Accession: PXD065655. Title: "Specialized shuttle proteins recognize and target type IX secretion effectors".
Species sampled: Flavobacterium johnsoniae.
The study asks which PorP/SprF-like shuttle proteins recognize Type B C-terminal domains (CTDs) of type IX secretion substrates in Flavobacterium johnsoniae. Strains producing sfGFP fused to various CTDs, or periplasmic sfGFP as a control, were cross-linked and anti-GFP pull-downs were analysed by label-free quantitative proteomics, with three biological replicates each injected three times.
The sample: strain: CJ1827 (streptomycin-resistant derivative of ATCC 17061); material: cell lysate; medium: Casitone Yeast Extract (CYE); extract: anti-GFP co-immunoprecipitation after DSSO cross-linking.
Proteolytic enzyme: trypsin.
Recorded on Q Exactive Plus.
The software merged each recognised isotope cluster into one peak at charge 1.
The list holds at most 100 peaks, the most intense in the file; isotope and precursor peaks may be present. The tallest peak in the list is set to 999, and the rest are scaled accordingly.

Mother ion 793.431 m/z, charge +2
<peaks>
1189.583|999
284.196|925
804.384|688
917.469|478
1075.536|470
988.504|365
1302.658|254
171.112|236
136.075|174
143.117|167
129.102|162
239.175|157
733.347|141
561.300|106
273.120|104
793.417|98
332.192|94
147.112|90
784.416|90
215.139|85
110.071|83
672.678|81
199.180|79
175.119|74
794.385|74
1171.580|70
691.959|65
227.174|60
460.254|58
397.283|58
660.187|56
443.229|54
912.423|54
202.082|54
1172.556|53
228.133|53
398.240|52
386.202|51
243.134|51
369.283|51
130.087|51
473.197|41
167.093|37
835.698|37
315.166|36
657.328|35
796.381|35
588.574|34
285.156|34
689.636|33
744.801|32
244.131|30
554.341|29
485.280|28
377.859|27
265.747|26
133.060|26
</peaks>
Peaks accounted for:
129.102  y1-H2O+
130.087  y1-NH3+
143.117  a2+
147.112  y1+
171.112  b2+
199.180  internal LL-CO
202.082  internal NS
227.174  internal LL
228.133  internal IN
244.131  y2-NH3+
273.120  internal NSA
284.196  b3+
315.166  y3-NH3+
332.192  y3+
369.283  a4+
386.202  internal INSA
397.283  b4+
443.229  y4-NH3+
460.254  y4+
473.197  internal AD[Carbamidomethyl]TQ
561.300  y5+
733.347  y6+
804.384  y7+
917.469  y8+
988.504  y9+
1075.536  y10+
1171.580  y11-H2O+
1172.556  y11-NH3+
1189.583  y11+
1302.658  y12+
Call: GLLINSAIAD[Carbamidomethyl]TQANK - 0.90
Bond coverage: 12 of 14 | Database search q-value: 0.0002 | Protein: Tetratricopeptide repeat-containing protein (SAMN05444388_105333, A0A1M5PDG3) | Species: Flavobacterium johnsoniae | Neutral mass: 1584.847 Da